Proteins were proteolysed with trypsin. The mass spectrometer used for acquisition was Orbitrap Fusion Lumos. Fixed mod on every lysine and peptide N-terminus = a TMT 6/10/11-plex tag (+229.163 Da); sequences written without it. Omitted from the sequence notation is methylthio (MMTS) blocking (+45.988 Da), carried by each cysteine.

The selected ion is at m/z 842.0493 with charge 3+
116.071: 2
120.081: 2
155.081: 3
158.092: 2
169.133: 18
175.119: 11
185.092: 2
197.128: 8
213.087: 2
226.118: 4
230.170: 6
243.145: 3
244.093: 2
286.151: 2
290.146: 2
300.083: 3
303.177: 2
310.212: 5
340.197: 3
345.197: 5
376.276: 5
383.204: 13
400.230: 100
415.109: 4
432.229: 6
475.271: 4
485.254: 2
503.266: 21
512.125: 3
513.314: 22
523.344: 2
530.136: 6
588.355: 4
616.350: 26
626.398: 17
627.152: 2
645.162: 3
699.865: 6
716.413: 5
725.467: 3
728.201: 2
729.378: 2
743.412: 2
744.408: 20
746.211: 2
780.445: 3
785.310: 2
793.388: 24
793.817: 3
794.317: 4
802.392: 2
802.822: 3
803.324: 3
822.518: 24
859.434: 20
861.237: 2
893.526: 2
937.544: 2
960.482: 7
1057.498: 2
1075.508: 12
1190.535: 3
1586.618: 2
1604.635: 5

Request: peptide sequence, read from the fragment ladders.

The precursor ion (m/z 842.0493, charge 3+) has a neutral mass of 2523.126 Da.

Series: y; read from: C-terminus; start: water plus a proton (19.018):
y1 175.119: +156.101 = R
y? 303.177: +128.058 = possibly Q, or A + G (order not shown)
y? 400.230: +97.053 = P
y? 513.314: +113.084 = L/I
y? 626.398: +113.084 = L/I
y? 725.467: +99.069 = V
y? 822.518: +97.051 = P
y? 937.544: +115.026 = D
Step from the last y ion to MH+: 1586.59 = residues not identified by this step

The b series goes from the N-terminus, and its starting value is a proton (1.007):
b1 345.197: +344.190 = D with the terminal +229.16
b2 432.229: +87.032 = S
b3 503.266: +71.037 = A
b4 616.350: +113.084 = L/I
b5 744.408: +128.058 = Q
b6 859.434: +115.026 = D
b7 960.482: +101.048 = T
b8 1075.508: +115.026 = D
b9 1190.535: +115.027 = D

Joining the ladders at b 1190.535 and y 937.544: 397.06 = residues not identified by this step

Result: DSALQDTDD(397.06 Da)DPVLLP(128.058 Da)R, incomplete where a mass is shown. Mass does not tell L from I, so L stands for either.

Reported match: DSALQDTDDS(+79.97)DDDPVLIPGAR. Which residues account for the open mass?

The gap of 397.06 is S(+79.97)DD, calculated 397.052.
The gap of 128.058 is GA, calculated 128.059.
Whole peptide: calculated 2523.122 Da, measured 2523.126.

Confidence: 99%
Annotation: {"175.119": "y(1)", "303.177": "y(3)", "400.230": "y(4)", "513.314": "y(5)", "626.398": "y(6)", "725.467": "y(7)", "822.518": "y(8)", "937.544": "y(9)", "345.197": "b(1)", "432.229": "b(2)", "503.266": "b(3)", "616.350": "b(4)", "744.408": "b(5)", "859.434": "b(6)", "960.482": "b(7)", "1075.508": "b(8)", "1190.535": "b(9)", "158.092": "y(1)-NH3", "286.151": "y(3)-NH3", "383.204": "y(4)-NH3", "485.254": "b(3)-H2O", "1057.498": "b(8)-H2O", "1604.635": "b(13)-H3PO4", "475.271": "a(3)", "588.355": "a(4)", "716.413": "a(5)", "155.081": "int PG", "169.133": "int PV-CO", "185.092": "int DP-CO", "197.128": "int PV", "213.087": "int DP", "226.118": "int PGA", "244.093": "int QD", "310.212": "int PVL", "230.170": "whole tag"}